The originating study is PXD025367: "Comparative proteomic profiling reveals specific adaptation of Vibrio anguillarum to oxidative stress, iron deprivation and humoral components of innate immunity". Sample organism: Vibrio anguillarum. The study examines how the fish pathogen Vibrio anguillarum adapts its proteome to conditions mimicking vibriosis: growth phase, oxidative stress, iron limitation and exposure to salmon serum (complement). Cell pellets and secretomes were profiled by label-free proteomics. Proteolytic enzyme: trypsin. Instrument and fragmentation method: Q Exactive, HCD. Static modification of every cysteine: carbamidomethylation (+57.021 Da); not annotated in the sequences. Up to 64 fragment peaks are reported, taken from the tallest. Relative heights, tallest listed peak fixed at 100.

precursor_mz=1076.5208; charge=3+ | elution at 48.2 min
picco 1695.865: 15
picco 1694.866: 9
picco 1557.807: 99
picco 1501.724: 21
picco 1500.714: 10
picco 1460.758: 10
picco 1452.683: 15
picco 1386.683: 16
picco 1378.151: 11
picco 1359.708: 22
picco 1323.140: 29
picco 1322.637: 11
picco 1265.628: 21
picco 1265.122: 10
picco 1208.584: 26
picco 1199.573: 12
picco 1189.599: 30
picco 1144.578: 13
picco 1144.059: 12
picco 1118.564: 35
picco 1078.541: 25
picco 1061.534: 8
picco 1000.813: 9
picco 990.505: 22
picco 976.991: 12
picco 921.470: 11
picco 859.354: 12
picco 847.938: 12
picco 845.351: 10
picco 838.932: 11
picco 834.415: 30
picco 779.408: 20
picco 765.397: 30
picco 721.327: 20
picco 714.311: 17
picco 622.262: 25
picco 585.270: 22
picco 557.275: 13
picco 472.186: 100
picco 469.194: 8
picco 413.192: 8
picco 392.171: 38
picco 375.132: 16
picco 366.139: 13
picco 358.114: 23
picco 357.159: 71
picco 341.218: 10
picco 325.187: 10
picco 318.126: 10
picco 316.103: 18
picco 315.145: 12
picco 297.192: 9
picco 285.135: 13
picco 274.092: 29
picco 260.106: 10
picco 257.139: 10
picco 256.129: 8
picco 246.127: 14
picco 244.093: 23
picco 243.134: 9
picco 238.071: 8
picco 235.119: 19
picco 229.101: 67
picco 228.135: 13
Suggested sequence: AGVPMQDIEMWQFHPTGIAGAGVLVTEGCR
Posterior probability: 99%
Next best: none in contention
Chemical formula: C141H219N39O42S3; Monoisotopic mass: 3226.5362 Da; Error: +1.4 ppm; Backbone bonds with an ion: 20 of 29; Protein's organism: Vibrio anguillarum; Neutral mass: 3226.541 Da; Residues the ladder does not order: A1-V3, M5-Q6, W11-Q12, G17-I18, G22-V23, T26-E27, G28-R30
Peaks accounted for:
picco 1695.865: 15 = y17 M+1
picco 1694.866: 9 = y17
picco 1557.807: 99 = y16
picco 1501.724: 21 = ?
picco 1500.714: 10 = y27(2+)
picco 1460.758: 10 = y15
picco 1452.683: 15 = ?
picco 1386.683: 16 = ?
picco 1378.151: 11 = y25-NH3(2+)
picco 1359.708: 22 = y14
picco 1323.140: 29 = y24(2+) M+1
picco 1322.637: 11 = y24(2+)
picco 1265.628: 21 = y23(2+) M+1
picco 1265.122: 10 = y23(2+)
picco 1208.584: 26 = y22(2+)
picco 1199.573: 12 = y22-H2O(2+)
picco 1189.599: 30 = y12
picco 1144.578: 13 = ?
picco 1144.059: 12 = y21(2+)
picco 1118.564: 35 = y11
picco 1078.541: 25 = y20(2+)
picco 1061.534: 8 = y10
picco 1000.813: 9 = y27(3+)
picco 990.505: 22 = y9
picco 976.991: 12 = y19-NH3(2+)
picco 921.470: 11 = y18(2+)
picco 859.354: 12 = ?
picco 847.938: 12 = y17(2+)
picco 845.351: 10 = ?
picco 838.932: 11 = y17-H2O(2+)
picco 834.415: 30 = y7
picco 779.408: 20 = y16(2+)
picco 765.397: 30 = ?
picco 721.327: 20 = y6
picco 714.311: 17 = int(PMQDIE)
picco 622.262: 25 = y5
picco 585.270: 22 = int(PMQDI)
picco 557.275: 13 = ?
picco 472.186: 100 = int(PMQD)
picco 469.194: 8 = ?
picco 413.192: 8 = int(QFH)
picco 392.171: 38 = y3
picco 375.132: 16 = int(MQD)
picco 366.139: 13 = ?
picco 358.114: 23 = ?
picco 357.159: 71 = int(PMQ)
picco 341.218: 10 = int(AGVL)
picco 325.187: 10 = b4
picco 318.126: 10 = y2-NH3
picco 316.103: 18 = ?
picco 315.145: 12 = int(WQ)
picco 297.192: 9 = a4
picco 285.135: 13 = int(FH)
picco 274.092: 29 = ?
picco 260.106: 10 = int(MQ)
picco 257.139: 10 = int(FH-CO)
picco 256.129: 8 = int(PTG)
picco 246.127: 14 = ?
picco 244.093: 23 = int(QD)
picco 243.134: 9 = int(IE)
picco 238.071: 8 = ?
picco 235.119: 19 = int(HP)
picco 229.101: 67 = int(PM)
picco 228.135: 13 = b3